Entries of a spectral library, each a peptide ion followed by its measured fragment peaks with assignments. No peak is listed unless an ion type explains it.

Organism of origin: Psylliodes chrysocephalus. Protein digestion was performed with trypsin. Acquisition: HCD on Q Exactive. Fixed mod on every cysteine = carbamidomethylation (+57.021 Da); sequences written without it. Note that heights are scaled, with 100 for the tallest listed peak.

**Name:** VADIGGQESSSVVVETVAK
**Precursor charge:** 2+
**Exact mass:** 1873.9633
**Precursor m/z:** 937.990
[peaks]
129.102,"4" y1-H2O
143.118,"4" a2
147.113,"4" y1
171.113,"10" b2
201.123,"18" y2-NH3
218.150,"13" y2
229.118,"5" DI internal
243.109,"5" GGQ internal
286.139,"100" b3
300.156,"3" ADI internal
317.218,"6" y3
343.161,"7" DIGG internal
356.193,"4" IGGQ internal
371.229,"35" a4
372.149,"5" GGQE internal
399.224,"10" b4
418.266,"16" y4
428.250,"5" a5
456.245,"9" b5
485.269,"3" a6
513.266,"4" b6
547.309,"22" y5
641.325,"10" b7
646.377,"22" y6
730.368,"3" y15-NH3++
745.445,"18" y7
752.358,"2" b8-H2O
770.368,"8" b8
786.414,"2" y16-H2O++
795.424,"11" y16++
843.933,"3" y17-H2O++
844.522,"7" y8
857.407,"3" b9
928.987,"4" parent-H2O++
929.485,"7" parent-NH3++
931.546,"13" y9
1018.576,"19" y10
1105.610,"38" y11
1211.580,"2" b13-H2O
1216.640,"4" y12-H2O
1229.599,"4" b13
1234.652,"35" y12
1345.685,"5" y13-NH3
1362.713,"9" y13
1402.707,"3" y14-NH3
1419.731,"22" y14
1458.750,"4" y15-H2O
1459.727,"6" y15-NH3
1476.753,"59" y15
1589.845,"3" y16
END
Chance of being right: 0.99

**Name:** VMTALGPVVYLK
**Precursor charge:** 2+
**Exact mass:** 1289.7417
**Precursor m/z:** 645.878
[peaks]
129.102,"44" y1-H2O
130.087,"22" y1-NH3
136.076,"23" imm. Y
147.113,"40" y1
203.121,"100" a2
231.117,"51" b2
268.164,"16" LGP internal
314.150,"18" b3-H2O
332.163,"22" b3
385.187,"31" b4-H2O
423.259,"23" y3
504.319,"32" y4-H2O
573.305,"17" b6
718.458,"20" y6
775.474,"77" y7
888.558,"43" y8
959.594,"28" y9
1060.641,"52" y10
END
Chance of being right: 0.99

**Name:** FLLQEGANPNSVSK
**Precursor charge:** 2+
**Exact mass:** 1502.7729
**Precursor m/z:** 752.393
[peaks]
120.081,"29" imm. F
129.102,"9" y1-H2O
130.086,"4" y1-NH3
147.112,"5" y1
199.180,"3" LL-CO internal
212.102,"6" NP internal
216.134,"4" y2-H2O
227.175,"3" LL internal
233.164,"79" a2
234.144,"19" y2
242.150,"33" LQ internal
258.108,"11" QE internal
261.159,"100" b2
333.212,"5" y3
355.233,"4" LLQ internal
371.192,"10" LQE internal
374.243,"12" b3
398.202,"3" PNSV internal
420.243,"7" y4
534.285,"3" y5
556.768,"20" y11-H2O++
565.773,"6" y11++
603.352,"2" a5
613.807,"5" y12-NH3++
622.314,"6" y12++
631.340,"58" b5
728.357,"3" y7-NH3
745.382,"20" y7
816.418,"12" y8
856.414,"5" b8-NH3
873.442,"57" b8
984.470,"9" y10-H2O
1002.484,"62" y10
1112.529,"4" y11-H2O
1113.514,"25" y11-NH3
1130.542,"21" y11
1243.626,"23" y12
END
Chance of being right: 0.99

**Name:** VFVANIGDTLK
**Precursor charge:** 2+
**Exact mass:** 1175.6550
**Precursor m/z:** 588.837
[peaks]
84.081,"7" imm. K-NH3
86.097,"58" imm. L/I
120.081,"76" imm. F
129.102,"16" y1-H2O
130.087,"7" y1-NH3
143.118,"7" VA-CO internal
147.113,"13" y1
171.113,"7" VA internal
215.138,"6" TL internal
219.149,"100" a2
228.133,"4" NI internal
247.144,"79" b2
260.196,"5" y2
285.154,"4" VAN internal
346.212,"11" b3
361.244,"8" y3
533.293,"20" y5
646.376,"10" y6
760.420,"20" y7
831.457,"47" y8
917.468,"6" b9
930.526,"46" y9
END
Chance of being right: 0.99